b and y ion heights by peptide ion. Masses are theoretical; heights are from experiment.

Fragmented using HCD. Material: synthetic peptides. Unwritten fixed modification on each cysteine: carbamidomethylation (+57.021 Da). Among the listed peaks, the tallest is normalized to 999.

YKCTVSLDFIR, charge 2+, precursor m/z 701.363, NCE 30
1110.561:999 y9
750.414:400 y6
950.531:390 y8
292.166:350 b2
619.832:230 y10++
849.483:220 y7
452.196:180 b3
435.271:160 y3
175.119:80 y1
288.203:70 y2
550.298:60 y4
663.382:60 y5
652.312:50 b5
553.244:20 b4
555.784:10 y9++
967.455:10 b8

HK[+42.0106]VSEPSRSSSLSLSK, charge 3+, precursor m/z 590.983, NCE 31
732.389:999 y14++
712.860:689 b13++
817.441:629 y15++
308.172:509 b2
574.817:410 y11++
234.145:370 y2
682.854:310 y13++
147.113:200 y1
812.918:200 b15++
769.402:190 b14++
623.315:170 b5
669.344:160 b12++
612.802:120 b11++
407.240:110 b3
808.441:80 y8
347.229:60 y3
434.261:50 y4
639.338:30 y12++
494.272:20 b4
569.286:20 b10++
1148.627:20 y11
482.254:10 b8++

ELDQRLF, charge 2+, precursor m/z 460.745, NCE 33
678.357:999 y5
563.330:949 y4
435.271:330 y3
166.086:300 y1
791.441:70 y6
279.170:50 y2
243.134:40 b2
642.321:40 b5

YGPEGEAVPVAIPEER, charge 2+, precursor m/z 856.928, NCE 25
910.499:999 y8
803.357:370 b8
530.257:340 y4
746.886:140 y14++
1009.568:120 y9
1080.605:120 y10
704.289:100 b7
1183.599:100 b12
1266.669:80 y12
633.251:70 b6
447.187:50 b4
714.378:50 y6
643.341:40 y5
1070.515:30 b11
1209.647:30 y11
304.162:20 y2
504.209:20 b5
999.478:20 b10
175.119:10 y1
813.446:10 y7

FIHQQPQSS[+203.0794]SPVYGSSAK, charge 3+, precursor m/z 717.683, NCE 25
654.336:999 b5
808.420:709 y8
966.479:470 b8
404.714:350 y8++
398.219:310 b3
526.277:310 b4
612.299:250 y6
895.452:200 y9
449.235:170 y5
440.227:120 b7++
483.743:90 b8++
879.447:80 b7
711.367:70 y7
305.182:60 y3
448.230:60 y9++
218.150:30 y2
392.214:30 y4
147.113:20 y1
376.198:20 b6++

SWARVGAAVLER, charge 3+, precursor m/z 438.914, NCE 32
521.312:999 y10++
417.246:270 y3
175.119:210 y1
516.314:140 y4
614.352:140 y11++
799.421:110 b8
274.119:80 b2
304.162:80 y2
715.410:80 y7
728.384:80 b7
587.351:70 y5
814.478:50 y8
485.793:40 y9++
657.347:30 b6
658.388:30 y6
400.214:20 b8++
501.257:20 b4
258.661:10 y4++
294.179:10 y5++
329.177:10 b6++
364.696:10 b7++

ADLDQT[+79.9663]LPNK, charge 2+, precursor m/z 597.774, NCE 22
358.208:999 y3
895.392:619 y7
504.742:609 y8++
780.365:200 y6
300.155:190 b3
415.182:190 b4
1008.476:170 y8
187.071:160 b2
471.293:160 y4
652.307:160 y5
837.339:130 b7
562.255:110 y9++
543.241:100 b5
147.113:70 y1
261.156:50 y2
448.200:40 y7++
390.686:30 y6++
1048.435:20 b9

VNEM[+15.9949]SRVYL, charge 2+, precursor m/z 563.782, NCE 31
913.445:999 y7
637.367:629 y5
1027.488:629 y8
214.119:559 b2
784.402:559 y6
733.330:450 b6
832.398:450 b7
295.165:410 y2
132.102:220 y1
367.169:170 b6++
343.161:160 b3
995.461:130 b8
550.335:120 y4
416.703:100 b7++
514.247:60 y8++
457.226:30 y7++
498.234:30 b8++

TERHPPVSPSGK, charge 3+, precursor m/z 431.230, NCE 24
384.716:999 y8++
524.258:609 b4
671.372:180 y7
336.190:100 y7++
387.199:80 b3
409.219:70 b7++
475.251:70 y5
573.289:70 b11++
262.632:60 b4++
768.425:60 y8
311.159:50 b5++
452.735:50 b8++
544.778:50 b10++
574.320:50 y6
147.113:40 y1
388.219:40 y4
204.134:30 y2
359.685:30 b6++
453.246:20 y9++
904.464:20 b8
817.432:10 b7